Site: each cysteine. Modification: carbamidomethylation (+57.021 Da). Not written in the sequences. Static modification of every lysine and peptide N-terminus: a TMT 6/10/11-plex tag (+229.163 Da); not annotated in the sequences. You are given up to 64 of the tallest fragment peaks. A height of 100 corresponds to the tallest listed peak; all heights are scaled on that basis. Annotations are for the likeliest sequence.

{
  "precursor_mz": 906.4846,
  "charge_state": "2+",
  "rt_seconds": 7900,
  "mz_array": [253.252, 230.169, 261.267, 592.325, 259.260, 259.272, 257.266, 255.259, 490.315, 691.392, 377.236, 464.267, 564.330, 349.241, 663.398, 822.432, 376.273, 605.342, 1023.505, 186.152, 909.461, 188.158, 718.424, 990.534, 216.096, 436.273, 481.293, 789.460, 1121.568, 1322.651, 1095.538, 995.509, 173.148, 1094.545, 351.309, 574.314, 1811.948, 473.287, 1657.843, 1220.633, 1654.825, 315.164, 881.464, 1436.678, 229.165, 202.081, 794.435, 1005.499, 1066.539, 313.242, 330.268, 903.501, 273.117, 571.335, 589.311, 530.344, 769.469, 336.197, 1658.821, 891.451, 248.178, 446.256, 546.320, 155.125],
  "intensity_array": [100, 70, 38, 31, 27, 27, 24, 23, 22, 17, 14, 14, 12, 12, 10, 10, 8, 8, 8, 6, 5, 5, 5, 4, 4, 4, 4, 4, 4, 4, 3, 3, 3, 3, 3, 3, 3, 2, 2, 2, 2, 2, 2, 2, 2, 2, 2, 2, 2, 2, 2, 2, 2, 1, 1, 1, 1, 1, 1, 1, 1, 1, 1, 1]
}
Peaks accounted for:
ion	m/z
y1	376.273
y2	490.315
y3	605.342
y4	718.424
y5	789.460
y6	903.501
y7	990.534
y8	1121.568
y9	1220.633
b1	377.236
b2	464.267
b3	592.325
b4	691.392
b5	822.432
b6	909.461
b7	1023.505
b8	1094.545
b10	1322.651
y2-NH3	473.287
b2-H2O	446.256
b3-H2O	574.314
b6-H2O	891.451
b7-H2O	1005.499
a1	349.241
a2	436.273
a3	564.330
a4	663.398
a5	794.435
a6	881.464
a7	995.509
precursor	1811.948
int(SNA)	273.117
int(SQV)	315.164
cleaved tag	230.169
Interpretation: FSQVMSNALDNK
Confidence: 99%
Modified residues: only the fixed ones; Molecular formula: C73[13C]8H132N18[15N]2O24S; Error: -5.9 ppm; Matched intensity: 50%; Bonds covered: 11 of 11; Protein: Small ribosomal subunit protein uS13 (MGAL_10B015393, A0A8B6G0N3); Order not fixed by the main ion series: none

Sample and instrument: The origin of the sample is Mytilus galloprovincialis. Sample conditions: material: oocytes; multiplexed conditions: seawater control, DMSO 1.5 M, ethylene glycol 1.5 M, each cryoprotectant with flash freezing or monitored slow freezing; fraction: 7. Enzyme used for proteolysis: trypsin. Tandem mass spectra were obtained on LTQ Orbitrap Elite.